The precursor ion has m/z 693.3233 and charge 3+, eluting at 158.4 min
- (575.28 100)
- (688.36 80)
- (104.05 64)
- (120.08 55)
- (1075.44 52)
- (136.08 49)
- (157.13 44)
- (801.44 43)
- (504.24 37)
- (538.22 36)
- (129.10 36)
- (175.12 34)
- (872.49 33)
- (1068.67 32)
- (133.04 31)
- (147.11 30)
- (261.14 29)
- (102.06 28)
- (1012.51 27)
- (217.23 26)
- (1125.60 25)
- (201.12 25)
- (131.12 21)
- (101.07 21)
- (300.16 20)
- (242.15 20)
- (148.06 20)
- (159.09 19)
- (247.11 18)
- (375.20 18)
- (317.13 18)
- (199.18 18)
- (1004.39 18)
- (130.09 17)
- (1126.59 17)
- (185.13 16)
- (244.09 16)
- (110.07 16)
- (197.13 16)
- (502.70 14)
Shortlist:
1. (+42.01)-MDNSGKEAEAMALLAEAER (0.99)
Modifications: acetylation on the N-terminus; Chemical formula: C84H140N24O33S2; Monoisotopic mass: 2076.9456 Da; Precursor mass error: +1.2 ppm; Explained intensity: 50%; Bond coverage: 9 of 18; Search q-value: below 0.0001; Protein's organism: Homo sapiens; Measured neutral mass: 2076.948 Da; Order taken from the database: M1-E9, A17-E18
Interpreted peaks:
m/z 575.28: y5
m/z 688.36: y6
m/z 104.05: M immonium
m/z 1075.44: b10
m/z 157.13: internal-AL-CO
m/z 801.44: y7
m/z 504.24: y4
m/z 538.22: b10++
m/z 175.12: y1
m/z 872.49: y8
m/z 102.06: E immonium
m/z 375.20: y3
m/z 1004.39: b9
m/z 185.13: internal-AL
m/z 502.70: b9++

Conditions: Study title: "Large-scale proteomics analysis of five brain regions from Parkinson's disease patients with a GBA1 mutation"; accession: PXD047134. Sample from Homo sapiens. Sample details: material: brain tissue; clinical group: idiopathic Parkinson's disease. Enzyme: trypsin. Acquisition: HCD on Q Exactive HF.